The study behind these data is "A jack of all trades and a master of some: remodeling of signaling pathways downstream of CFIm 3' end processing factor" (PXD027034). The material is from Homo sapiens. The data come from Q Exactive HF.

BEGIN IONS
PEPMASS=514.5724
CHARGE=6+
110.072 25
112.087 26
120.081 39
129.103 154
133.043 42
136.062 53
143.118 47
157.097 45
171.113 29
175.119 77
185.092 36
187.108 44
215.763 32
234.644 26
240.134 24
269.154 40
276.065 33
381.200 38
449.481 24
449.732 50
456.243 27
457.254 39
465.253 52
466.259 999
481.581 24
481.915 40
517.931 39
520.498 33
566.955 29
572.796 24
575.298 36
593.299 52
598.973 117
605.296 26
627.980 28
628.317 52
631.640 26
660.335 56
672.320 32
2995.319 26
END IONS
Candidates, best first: unassigned